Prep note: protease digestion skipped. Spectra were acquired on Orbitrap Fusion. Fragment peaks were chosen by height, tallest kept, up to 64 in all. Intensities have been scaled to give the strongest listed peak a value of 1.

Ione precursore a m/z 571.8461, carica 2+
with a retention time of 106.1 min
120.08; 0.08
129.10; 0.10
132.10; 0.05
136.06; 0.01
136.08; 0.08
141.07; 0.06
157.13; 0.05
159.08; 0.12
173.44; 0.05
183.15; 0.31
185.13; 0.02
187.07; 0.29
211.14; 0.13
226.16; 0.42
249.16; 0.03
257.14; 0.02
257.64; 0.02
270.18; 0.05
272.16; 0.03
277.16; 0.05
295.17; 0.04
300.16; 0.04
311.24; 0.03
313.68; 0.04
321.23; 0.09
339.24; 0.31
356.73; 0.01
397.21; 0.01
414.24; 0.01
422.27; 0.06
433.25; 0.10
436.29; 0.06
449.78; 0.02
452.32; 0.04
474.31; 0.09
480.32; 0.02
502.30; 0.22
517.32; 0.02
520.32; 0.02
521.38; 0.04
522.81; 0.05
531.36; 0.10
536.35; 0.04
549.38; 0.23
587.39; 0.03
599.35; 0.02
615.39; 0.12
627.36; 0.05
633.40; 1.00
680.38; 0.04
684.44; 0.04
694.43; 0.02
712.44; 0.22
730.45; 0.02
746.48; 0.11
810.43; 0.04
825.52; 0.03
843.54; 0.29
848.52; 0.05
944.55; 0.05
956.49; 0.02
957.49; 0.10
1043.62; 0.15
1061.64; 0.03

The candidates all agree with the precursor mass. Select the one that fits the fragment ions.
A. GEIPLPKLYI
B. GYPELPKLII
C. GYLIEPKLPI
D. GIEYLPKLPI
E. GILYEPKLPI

Answer: A
Matched b and y ion counts: 11 for A, 1 for B, 1 for C, 4 for D and 1 for E.

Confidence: 99%
Explained peaks: y1 132.10, immonium Y 136.08, a2 159.08, b2 187.07, a3 272.16, y2-H2O 277.16, y2 295.17, b3 300.16, internal LPK 339.24, b4 397.21, y7(2+) 422.27, internal PLPK 436.29, internal LPKL 452.32, internal PKLY 502.30, y4 536.35, internal PLPKL 549.38, y5 633.40, internal PLPKLY 712.44, y6 746.48, y7 843.54, b8 848.52